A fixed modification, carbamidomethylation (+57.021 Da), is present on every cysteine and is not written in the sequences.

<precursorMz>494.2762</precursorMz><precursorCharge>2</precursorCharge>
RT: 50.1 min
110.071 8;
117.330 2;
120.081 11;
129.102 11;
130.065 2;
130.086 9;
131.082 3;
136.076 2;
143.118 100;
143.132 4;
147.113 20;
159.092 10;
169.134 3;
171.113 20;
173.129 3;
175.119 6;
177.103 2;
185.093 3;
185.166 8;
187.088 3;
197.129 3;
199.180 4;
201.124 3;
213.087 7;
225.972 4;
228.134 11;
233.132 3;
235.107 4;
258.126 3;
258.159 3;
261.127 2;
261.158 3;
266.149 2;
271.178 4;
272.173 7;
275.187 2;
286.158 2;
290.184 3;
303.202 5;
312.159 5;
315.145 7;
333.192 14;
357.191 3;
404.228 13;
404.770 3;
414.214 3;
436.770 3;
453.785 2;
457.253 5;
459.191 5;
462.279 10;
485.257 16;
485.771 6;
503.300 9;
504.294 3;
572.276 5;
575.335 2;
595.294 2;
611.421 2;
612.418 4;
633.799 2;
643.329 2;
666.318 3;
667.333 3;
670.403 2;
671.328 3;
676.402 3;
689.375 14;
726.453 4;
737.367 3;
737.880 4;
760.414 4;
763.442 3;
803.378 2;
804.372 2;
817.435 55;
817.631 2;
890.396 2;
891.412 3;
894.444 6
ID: GIGAWVAWK - near certain
Modifications: none; Calculated monoisotopic mass: 986.5338 Da; Share of listed intensity explained: 57%; Bond coverage: 7 of 8; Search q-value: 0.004; Observed mass: 986.538 Da; Termini: one end was not made by the enzyme; Residues the ladder does not order: G1-I2
Fragment matches: 129.10 (y1-H2O), 130.09 (y1-NH3), 143.12 (a2), 147.11 (y1), 159.09 (imm W), 171.11 (b2), 228.13 (b3), 258.13 (internal AW), 258.16 (internal WV-CO), 286.16 (internal WV), 315.15 (internal GAW), 333.19 (y2), 357.19 (internal AWV), 404.23 (y3), 414.21 (internal GAWV), 457.25 (y8-NH3++), 503.30 (y4), 689.38 (y5), 760.41 (y6), 817.44 (y7)

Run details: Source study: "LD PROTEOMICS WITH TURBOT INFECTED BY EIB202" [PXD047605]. The sample analysed here came from Scophthalmus maximus. Experimental condition: material: liver lipid droplets; time: 48 hours post-injection; treatment: PBS injection (control). The protease used was trypsin. Instrument = Q Exactive HF; fragmentation = HCD.